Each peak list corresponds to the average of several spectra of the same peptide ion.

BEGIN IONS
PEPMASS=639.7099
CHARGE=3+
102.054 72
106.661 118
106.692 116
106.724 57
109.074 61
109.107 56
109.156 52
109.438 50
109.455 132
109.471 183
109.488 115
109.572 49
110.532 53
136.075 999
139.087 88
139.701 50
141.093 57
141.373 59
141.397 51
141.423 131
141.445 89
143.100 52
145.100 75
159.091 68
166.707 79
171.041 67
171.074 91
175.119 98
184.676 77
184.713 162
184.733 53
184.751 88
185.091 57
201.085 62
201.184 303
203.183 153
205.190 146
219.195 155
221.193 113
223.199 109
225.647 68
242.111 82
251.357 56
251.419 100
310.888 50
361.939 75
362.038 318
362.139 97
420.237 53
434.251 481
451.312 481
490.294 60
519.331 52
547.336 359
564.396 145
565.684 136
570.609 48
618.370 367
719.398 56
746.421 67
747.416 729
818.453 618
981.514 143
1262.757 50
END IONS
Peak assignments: imm. Y 136.075, b4 747.416, b5 818.453, y1 451.312, b1 434.251, b3 618.370, b2 547.336, y2 564.396, b6 981.514, imm. E 102.054, int. AE 201.085, a2 519.331
Candidates: {"(+304.21)-EIAEAYLGTTIK(+304.21)": "99%"}
PTMs: an iTRAQ 8-plex tag on the N-terminus and an iTRAQ 8-plex tag on K12
Intensity explained: 48%
Cleavages seen: 8 of 11
Taxon: Arabidopsis thaliana
Order not shown by the fragments: L7-T10

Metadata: This one is from Arabidopsis thaliana. For these spectra the fragmentation method was HCD.